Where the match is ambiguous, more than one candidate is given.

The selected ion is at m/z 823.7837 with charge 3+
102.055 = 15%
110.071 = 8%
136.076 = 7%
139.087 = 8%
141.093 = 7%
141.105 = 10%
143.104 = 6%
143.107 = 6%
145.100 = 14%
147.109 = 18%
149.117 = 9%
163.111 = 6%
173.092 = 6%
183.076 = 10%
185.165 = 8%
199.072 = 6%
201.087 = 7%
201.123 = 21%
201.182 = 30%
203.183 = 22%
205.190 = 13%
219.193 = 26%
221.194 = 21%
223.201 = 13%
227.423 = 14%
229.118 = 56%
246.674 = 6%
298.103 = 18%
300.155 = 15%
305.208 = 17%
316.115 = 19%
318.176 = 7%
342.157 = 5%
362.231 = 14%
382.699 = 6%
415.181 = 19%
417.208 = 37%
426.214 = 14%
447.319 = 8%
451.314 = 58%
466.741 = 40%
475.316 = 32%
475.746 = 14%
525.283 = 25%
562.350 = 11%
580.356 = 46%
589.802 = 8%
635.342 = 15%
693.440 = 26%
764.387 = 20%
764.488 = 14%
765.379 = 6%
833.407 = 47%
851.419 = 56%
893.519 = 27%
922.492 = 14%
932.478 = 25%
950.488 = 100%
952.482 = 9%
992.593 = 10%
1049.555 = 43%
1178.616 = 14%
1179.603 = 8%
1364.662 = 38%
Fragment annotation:
102.055 immonium E
173.092 int(EA-CO)
183.076 int(EA-H2O)
201.087 int(EA)
201.123 int(VE-CO)
229.118 int(VE)
298.103 int(EAD-H2O)
300.155 int(VEA)
305.208 whole tag
316.115 int(EAD)
362.231 b1
415.181 int(VEAD)
447.319 a2
451.314 y1
475.316 b2
562.350 y2-H2O
580.356 y2
635.342 b3
693.440 y3
764.387 b4
764.488 y4
833.407 b5-H2O
851.419 b5
893.519 y5
922.492 a6
932.478 b6-H2O
950.488 b6
992.593 y6
1049.555 b7
1364.662 b10
Likeliest peptide: (+304.21)-GLC(+57.02)ESVVEADLVEALEK(+304.21)
Confidence in the match: 0.99
Mods: an iTRAQ 8-plex tag on the N-terminus, carbamidomethylation on C3 and an iTRAQ 8-plex tag on K17
Molecular formula: C93[13C]14H181N25[15N]2O36S
Calculated monoisotopic mass: 2468.3294 Da
Precursor mass error: -0.0 ppm
Explained intensity: 64%
Bonds covered: 14 of 16
Order not shown by the fragments: E8-D10

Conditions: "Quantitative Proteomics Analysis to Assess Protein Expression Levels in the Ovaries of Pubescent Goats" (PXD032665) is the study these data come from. In terms of species, the sample is from Capra hircus. Cleavage enzyme: trypsin. Data were collected on Q Exactive HF.